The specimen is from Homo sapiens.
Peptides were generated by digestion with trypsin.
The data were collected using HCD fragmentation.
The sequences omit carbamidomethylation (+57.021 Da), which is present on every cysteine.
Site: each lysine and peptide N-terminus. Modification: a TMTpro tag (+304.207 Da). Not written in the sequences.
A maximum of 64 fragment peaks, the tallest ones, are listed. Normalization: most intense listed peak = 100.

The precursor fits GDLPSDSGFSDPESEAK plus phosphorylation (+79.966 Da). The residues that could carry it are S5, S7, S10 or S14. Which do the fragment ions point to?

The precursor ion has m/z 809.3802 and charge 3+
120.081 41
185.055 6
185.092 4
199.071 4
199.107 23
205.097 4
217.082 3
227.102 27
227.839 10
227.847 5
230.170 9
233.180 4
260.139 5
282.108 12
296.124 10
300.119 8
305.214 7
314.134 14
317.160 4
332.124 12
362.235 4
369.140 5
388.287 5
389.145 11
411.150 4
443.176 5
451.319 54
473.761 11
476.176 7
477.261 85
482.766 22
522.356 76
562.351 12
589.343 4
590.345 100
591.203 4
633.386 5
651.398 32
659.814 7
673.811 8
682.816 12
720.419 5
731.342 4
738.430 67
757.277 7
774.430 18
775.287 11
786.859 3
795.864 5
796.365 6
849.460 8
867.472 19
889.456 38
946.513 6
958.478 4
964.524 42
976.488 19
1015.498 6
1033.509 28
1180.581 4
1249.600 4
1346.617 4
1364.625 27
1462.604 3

The site is S10, and the peptide is written GDLPSDSGFS(ph)DPESEAK. The evidence from b7 at 976.488, b8 at 1033.509 and b9 at 1180.581 fits S10 and not S7. On the basis of y6^2 at 482.766, y4 at 738.430 and y6 at 964.524, the site that fits is S10, not S14. What is seen for b6 at 889.456, b7 at 976.488 and b8 at 1033.509 fits S10 and does not fit S5.

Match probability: 99%
Annotated peaks:
451.319	y1
522.356	y2
651.398	y3
738.430	y4
867.472	y5
964.524	y6
482.766	y6^2
362.235	b1
477.261	b2
590.345	b3
774.430	b5
889.456	b6
976.488	b7
1033.509	b8
1180.581	b9
1462.604	b11
633.386	y3-18
720.419	y4-18
849.460	y5-18
946.513	y6-18
473.761	y6-18^2
958.478	b7-18
1015.498	b8-18
1249.600	b10-98
1364.625	b11-98
562.351	a3
185.092	int(PS)
199.071	int(ES-18)
199.107	int(PE-28)
205.097	int(GF)
217.082	int(ES)
227.102	int(PE)
282.108	int(PSD-18)
296.124	int(PES-18)
300.119	int(PSD)
314.134	int(PES)
443.176	int(PESE)
120.081	Imm-F
305.214	intact tag